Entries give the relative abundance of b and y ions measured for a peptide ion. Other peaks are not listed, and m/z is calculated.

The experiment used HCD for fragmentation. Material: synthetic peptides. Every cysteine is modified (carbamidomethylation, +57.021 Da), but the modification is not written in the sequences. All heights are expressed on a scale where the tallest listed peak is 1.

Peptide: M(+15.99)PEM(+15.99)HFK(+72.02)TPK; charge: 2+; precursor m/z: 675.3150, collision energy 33
147.113/0.346 = y1
244.166/1.000 = y2
245.095/0.146 = b2
345.213/0.280 = y3
374.138/0.174 = b3
415.232/0.036 = y6^2
488.750/0.040 = y7^2
503.212/0.034 = b7^2
521.173/0.033 = b4
545.329/0.146 = y4
553.271/0.027 = y8^2
601.797/0.295 = y9^2
658.232/0.045 = b5
692.398/0.233 = y5
805.301/0.058 = b6
829.457/0.252 = y6
976.492/0.118 = y7
1005.417/0.044 = b7
1105.535/0.064 = y8
1106.464/0.041 = b8
1202.587/0.058 = y9

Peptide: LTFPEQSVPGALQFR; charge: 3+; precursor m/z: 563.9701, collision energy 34
175.119/0.103 = y1
215.139/0.098 = b2
322.187/0.033 = y2
362.207/0.009 = b3
394.724/0.303 = y7^2
450.246/0.056 = y3
459.260/0.012 = b4
563.330/0.064 = y4
588.303/0.031 = b5
634.367/0.076 = y5
691.389/0.350 = y6
716.361/0.020 = b6
788.441/1.000 = y7
803.393/0.025 = b7
887.510/0.009 = y8
974.542/0.019 = y9

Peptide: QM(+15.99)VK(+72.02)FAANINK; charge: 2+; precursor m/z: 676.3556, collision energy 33
147.113/1.000 = y1
261.156/0.521 = y2
276.101/0.232 = b2
374.240/0.149 = y3
375.170/0.257 = b3
488.283/0.180 = y4
489.274/0.117 = y8^2
559.320/0.228 = y5
630.357/0.399 = y6
722.354/0.040 = b5
777.425/0.583 = y7
793.391/0.323 = b6
977.541/0.336 = y8
1076.610/0.223 = y9

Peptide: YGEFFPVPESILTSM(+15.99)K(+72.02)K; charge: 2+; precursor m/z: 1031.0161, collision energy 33
147.113/0.370 = y1
221.092/0.549 = b2
347.229/0.173 = y2
350.135/1.000 = b3
497.203/0.446 = b4
581.296/0.276 = y4
682.344/0.370 = y5
795.428/0.265 = y6
908.512/0.134 = y7
995.544/0.159 = y8
1221.640/0.700 = y10
1417.761/0.556 = y12

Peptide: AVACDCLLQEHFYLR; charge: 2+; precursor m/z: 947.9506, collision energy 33
171.113/0.429 = b2
175.119/0.472 = y1
242.150/0.178 = b3
288.203/0.148 = y2
402.181/0.030 = b4
451.266/0.277 = y3
517.208/0.070 = b5
553.293/0.040 = y8^2
598.335/0.342 = y4
677.238/0.042 = b6
689.850/0.094 = y10^2
735.394/0.580 = y5
747.364/0.031 = y11^2
790.322/0.081 = b7
827.379/0.105 = y12^2
862.898/0.154 = y13^2
864.436/0.461 = y6
992.495/0.881 = y7
1105.579/1.000 = y8
1218.663/0.353 = y9
1297.566/0.053 = b11
1378.694/0.377 = y10
1493.721/0.335 = y11
1653.751/0.153 = y12
1724.788/0.157 = y13

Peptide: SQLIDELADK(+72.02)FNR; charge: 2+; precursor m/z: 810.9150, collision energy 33
175.119/0.135 = y1
216.098/1.000 = b2
289.162/0.044 = y2
329.182/0.365 = b3
436.230/0.061 = y3
442.266/0.018 = b4
468.251/0.027 = y7^2
636.346/0.167 = y4
751.373/0.096 = y5
822.410/0.164 = y6
935.495/0.116 = y7
1064.537/0.091 = y8
1179.564/0.271 = y9
1292.648/0.080 = y10
1405.732/0.025 = y11

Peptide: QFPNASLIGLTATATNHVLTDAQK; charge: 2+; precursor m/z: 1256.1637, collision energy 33
346.208/0.532 = y3
461.235/0.205 = y4
562.283/0.410 = y5
675.367/0.676 = y6
735.881/0.215 = y14^2
911.495/0.408 = y8
1025.537/0.295 = y9
1126.585/0.500 = y10
1197.622/0.476 = y11
1298.670/0.354 = y12
1369.707/0.391 = y13
1470.755/0.793 = y14
1583.839/0.327 = y15
1640.860/1.000 = y16
1753.944/0.419 = y17

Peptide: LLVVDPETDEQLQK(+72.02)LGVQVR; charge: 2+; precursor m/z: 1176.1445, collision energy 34
175.119/0.301 = y1
227.175/1.000 = b2
274.187/0.069 = y2
326.244/0.379 = b3
402.246/0.263 = y3
501.314/0.093 = y4
540.339/0.037 = b5
558.336/0.520 = y5
671.420/0.343 = y6
871.536/0.233 = y7
897.480/0.059 = b15^2
906.479/0.058 = y15^2
999.595/0.334 = y8
1112.679/0.272 = y9
1240.737/0.153 = y10
1369.780/0.186 = y11
1484.807/0.150 = y12
1585.854/0.159 = y13
1714.897/0.047 = y14
1811.950/0.595 = y15
1926.977/0.160 = y16

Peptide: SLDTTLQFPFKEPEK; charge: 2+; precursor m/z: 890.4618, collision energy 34
147.113/0.487 = y1
201.123/0.477 = b2
276.155/0.099 = y2
316.150/0.412 = b3
373.208/0.472 = y3
417.198/0.128 = b4
518.246/0.109 = b5
630.346/0.306 = y5
631.330/0.372 = b6
759.388/0.118 = b7
874.467/1.000 = y7
1021.535/0.497 = y8
1149.594/0.263 = y9
1150.578/0.174 = b10
1262.678/0.292 = y10
1363.726/0.166 = y11

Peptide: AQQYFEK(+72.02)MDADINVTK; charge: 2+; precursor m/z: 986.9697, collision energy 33
147.113/0.176 = y1
200.103/1.000 = b2
248.160/0.531 = y2
328.162/0.786 = b3
347.229/0.216 = y3
461.272/0.641 = y4
491.225/0.256 = b4
574.356/0.559 = y5
638.293/0.087 = b5
689.383/0.329 = y6
760.420/0.351 = y7
767.336/0.073 = b6
875.447/0.602 = y8
1006.487/0.797 = y9
1206.604/0.591 = y10
1335.646/0.501 = y11
1482.714/0.587 = y12
1645.778/0.285 = y13